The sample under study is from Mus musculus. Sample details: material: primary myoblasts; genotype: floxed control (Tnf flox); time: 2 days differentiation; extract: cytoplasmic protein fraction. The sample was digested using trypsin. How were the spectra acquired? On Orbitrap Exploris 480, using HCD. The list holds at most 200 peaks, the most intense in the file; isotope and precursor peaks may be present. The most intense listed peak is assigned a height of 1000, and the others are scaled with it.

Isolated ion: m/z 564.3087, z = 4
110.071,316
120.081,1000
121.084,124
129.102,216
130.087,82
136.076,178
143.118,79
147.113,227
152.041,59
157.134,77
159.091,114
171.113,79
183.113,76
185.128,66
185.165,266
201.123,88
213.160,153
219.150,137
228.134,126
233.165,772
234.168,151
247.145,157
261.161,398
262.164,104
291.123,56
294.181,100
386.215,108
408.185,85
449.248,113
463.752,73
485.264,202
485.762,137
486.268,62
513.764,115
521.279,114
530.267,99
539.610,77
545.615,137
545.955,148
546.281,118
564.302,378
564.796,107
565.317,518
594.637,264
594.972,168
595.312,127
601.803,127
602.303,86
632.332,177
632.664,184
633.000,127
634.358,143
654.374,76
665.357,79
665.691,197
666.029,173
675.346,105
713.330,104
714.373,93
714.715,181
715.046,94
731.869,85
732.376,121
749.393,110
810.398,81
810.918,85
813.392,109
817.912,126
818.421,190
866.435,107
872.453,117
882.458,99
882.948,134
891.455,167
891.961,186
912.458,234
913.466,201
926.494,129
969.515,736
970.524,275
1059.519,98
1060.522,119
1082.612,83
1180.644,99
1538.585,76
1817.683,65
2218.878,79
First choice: IFVIFHDTQALPTHLITC[+57.0215]K - confident
PTMs: carbamidomethylation on C18; Molecular formula: C105H164N26O27S; Explained intensity: 65%; Bonds covered: 14 of 18; Protein: Protein mono-ADP-ribosyltransferase PARP10 (Parp10, Q8CIE4); Precursor neutral mass: 2253.206 Da
Interpreted peaks: 110.071: immonium H, 120.081: immonium F, 121.084: immonium F isotope, 129.102: y1-H2O, 130.087: y1-NH3, 147.113: y1, 157.134: AL-CO internal, 185.128: AL internal, 185.165: VI-CO internal, 213.160: VI internal, 219.150: FV-CO internal, 233.165: a2, 234.168: a2 isotope, 247.145: FV internal, 261.161: b2, 262.164: b2 isotope, 386.215: y6²⁺, 408.185: y3, 449.248: LPTH internal, 485.264: y8²⁺, 485.762: y8²⁺ isotope, 486.268: y8²⁺ 2nd isotope, 521.279: y4, 545.615: y14³⁺, 564.302: parent⁴⁺, 594.637: y15³⁺, 594.972: y15³⁺ isotope, 595.312: y15³⁺ 2nd isotope, 632.332: y16³⁺, 632.664: y16³⁺ isotope, 633.000: y16³⁺ 2nd isotope, 634.358: y5, 665.357: y17³⁺, 714.373: y18³⁺, 749.393: y13²⁺, 810.918: b14²⁺, 817.912: y14²⁺, 818.421: y14²⁺ isotope, 872.453: b7, 882.458: y15-H2O²⁺, 882.948: y15-NH3²⁺, 891.455: y15²⁺, 891.961: y15²⁺ isotope, 969.515: y8, 970.524: y8 isotope, 1082.612: y9